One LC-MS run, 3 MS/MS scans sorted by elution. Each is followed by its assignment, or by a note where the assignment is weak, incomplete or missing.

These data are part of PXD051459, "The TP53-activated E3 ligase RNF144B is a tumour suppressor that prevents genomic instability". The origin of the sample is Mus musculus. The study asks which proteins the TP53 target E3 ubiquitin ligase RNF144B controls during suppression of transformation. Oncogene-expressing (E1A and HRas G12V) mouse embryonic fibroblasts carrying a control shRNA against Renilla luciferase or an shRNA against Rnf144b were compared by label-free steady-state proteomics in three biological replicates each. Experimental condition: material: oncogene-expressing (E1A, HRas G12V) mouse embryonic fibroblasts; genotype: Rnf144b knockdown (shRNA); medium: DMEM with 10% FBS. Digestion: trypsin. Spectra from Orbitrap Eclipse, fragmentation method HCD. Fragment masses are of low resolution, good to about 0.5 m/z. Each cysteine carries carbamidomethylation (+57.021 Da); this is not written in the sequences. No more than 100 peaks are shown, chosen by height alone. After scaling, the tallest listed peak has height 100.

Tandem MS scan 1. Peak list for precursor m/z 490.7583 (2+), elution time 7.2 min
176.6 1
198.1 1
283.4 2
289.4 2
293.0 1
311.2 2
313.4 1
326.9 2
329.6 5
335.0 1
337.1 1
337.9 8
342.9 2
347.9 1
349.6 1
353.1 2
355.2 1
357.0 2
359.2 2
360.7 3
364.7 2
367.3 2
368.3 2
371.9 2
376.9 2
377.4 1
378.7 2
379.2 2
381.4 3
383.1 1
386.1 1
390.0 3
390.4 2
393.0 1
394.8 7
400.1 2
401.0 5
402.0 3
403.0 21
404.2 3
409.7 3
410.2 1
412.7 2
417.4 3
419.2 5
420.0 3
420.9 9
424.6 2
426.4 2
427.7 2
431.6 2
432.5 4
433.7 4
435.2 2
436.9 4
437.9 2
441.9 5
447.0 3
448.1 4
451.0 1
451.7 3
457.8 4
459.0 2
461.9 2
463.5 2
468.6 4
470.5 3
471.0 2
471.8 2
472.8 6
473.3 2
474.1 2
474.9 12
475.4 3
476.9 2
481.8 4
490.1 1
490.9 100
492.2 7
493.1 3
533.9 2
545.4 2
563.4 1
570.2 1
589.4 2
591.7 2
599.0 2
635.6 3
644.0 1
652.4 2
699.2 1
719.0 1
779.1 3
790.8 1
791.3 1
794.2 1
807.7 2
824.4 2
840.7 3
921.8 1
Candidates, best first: none found
Measured neutral mass: 979.502 Da

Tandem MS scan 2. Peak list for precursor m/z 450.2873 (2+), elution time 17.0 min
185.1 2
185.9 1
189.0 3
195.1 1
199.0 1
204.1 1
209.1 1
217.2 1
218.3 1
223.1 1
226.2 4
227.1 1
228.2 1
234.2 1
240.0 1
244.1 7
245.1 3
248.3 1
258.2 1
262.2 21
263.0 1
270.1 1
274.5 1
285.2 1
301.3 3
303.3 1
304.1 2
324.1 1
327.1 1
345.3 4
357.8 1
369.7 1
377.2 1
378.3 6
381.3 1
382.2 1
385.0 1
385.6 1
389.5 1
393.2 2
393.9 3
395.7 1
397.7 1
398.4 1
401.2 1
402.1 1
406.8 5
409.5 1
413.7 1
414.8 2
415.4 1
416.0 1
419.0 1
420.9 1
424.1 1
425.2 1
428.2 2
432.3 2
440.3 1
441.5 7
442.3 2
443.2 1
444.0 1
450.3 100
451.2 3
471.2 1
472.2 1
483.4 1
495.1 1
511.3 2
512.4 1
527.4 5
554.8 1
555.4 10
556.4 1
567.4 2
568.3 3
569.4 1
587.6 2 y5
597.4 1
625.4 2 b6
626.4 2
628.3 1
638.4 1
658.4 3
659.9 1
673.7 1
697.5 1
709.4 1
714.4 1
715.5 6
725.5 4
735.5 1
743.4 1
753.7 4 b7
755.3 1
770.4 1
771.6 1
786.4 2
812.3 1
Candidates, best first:
- SPQKIAKK (confidence 85%)
Modified residues: none; Calculated monoisotopic mass: 898.5600 Da; Measured neutral mass: 898.560 Da

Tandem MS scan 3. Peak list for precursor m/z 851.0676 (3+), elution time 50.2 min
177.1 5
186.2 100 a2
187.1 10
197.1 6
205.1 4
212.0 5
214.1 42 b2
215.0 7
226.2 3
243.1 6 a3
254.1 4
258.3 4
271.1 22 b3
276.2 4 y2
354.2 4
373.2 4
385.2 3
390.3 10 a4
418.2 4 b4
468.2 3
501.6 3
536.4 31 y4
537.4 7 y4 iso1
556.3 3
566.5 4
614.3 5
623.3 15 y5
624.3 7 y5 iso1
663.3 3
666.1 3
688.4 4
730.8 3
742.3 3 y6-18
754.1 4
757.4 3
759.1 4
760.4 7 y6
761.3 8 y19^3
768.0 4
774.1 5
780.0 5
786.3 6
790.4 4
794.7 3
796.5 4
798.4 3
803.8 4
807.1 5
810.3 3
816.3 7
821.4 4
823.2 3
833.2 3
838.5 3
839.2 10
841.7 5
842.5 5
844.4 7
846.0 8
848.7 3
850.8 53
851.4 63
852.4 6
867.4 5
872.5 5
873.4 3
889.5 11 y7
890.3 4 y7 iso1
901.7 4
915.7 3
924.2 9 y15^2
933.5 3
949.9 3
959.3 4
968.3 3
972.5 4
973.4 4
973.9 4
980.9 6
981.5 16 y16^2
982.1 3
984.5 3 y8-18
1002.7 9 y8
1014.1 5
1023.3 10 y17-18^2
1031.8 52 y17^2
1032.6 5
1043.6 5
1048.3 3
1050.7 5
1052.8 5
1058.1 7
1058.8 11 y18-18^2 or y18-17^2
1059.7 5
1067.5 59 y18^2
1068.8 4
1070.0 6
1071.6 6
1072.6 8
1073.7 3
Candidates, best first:
- NVGFATNDSEHITYLEHSPYEK (confidence 90%)
Modified residues: none; Calculated monoisotopic mass: 2550.1663 Da; Measured neutral mass: 2550.181 Da